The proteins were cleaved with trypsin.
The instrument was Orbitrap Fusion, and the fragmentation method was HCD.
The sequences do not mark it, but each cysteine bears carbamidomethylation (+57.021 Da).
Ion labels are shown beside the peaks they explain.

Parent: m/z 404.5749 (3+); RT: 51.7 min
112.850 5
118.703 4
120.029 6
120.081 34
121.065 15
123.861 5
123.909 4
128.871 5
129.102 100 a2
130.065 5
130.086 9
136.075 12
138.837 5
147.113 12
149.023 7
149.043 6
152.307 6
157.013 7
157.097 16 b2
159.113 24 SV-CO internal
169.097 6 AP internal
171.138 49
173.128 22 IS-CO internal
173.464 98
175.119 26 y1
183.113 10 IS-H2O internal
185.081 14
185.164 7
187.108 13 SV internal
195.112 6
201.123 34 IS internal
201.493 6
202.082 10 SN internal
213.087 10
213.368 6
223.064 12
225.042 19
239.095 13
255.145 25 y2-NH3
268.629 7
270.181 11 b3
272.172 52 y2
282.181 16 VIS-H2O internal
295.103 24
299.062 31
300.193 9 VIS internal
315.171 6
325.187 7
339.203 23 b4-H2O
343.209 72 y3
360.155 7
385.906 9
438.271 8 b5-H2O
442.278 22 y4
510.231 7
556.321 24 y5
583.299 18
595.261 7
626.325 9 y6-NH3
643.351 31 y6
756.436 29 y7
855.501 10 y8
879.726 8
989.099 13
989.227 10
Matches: {"GVISVLSNVAPR": "almost certain"}
PTMs: none
Molecular formula: C53H94N16O16
Calculated monoisotopic mass: 1210.7034 Da
Precursor error: -0.4 ppm
Matched intensity: 53%
Bond coverage: 10 of 11